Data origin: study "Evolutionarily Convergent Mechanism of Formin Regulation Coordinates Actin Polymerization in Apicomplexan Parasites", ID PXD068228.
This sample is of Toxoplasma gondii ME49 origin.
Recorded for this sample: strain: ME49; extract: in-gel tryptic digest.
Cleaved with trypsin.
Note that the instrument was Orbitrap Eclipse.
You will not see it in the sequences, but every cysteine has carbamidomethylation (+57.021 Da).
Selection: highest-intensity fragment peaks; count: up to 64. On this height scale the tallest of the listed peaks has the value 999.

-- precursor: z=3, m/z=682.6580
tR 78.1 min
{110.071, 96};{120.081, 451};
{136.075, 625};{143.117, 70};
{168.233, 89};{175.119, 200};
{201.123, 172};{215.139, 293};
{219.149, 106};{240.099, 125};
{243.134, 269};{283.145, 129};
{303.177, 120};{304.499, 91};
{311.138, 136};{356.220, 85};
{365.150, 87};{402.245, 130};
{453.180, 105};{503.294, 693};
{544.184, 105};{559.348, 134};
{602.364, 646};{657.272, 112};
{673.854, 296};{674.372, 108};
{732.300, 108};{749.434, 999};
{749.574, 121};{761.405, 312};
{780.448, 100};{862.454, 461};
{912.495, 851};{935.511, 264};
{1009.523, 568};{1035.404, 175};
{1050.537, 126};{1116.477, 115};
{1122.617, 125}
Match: EQSCGLGSTDVYFVTVQR
Conf.: secure, 99%
Next best: none
Modified residues: only the fixed ones
Chemical formula: C87H136N24O31S
Theoretical neutral mass: 2044.9524 Da
Error: -0.1 ppm
Matched intensity: 59%
Cleavages seen: 9 of 17
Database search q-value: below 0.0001
Source protein: Uncharacterized protein (TGME49_219710, S8FZD4)
Protein positions: 361-378
Ions assigned: [(175.119, "y1"), (303.177, "y2"), (402.245, "y3"), (503.294, "y4"), (602.364, "y5"), (749.434, "y6"), (912.495, "y7"), (732.300, "b7"), (1035.404, "b10"), (240.099, "b2-H2O"), (544.184, "b5-H2O"), (657.272, "b6-H2O"), (201.123, "int(VT)"), (283.145, "int(YF-CO)"), (311.138, "int(YF)"), (120.081, "imm(F)"), (136.075, "imm(Y)")]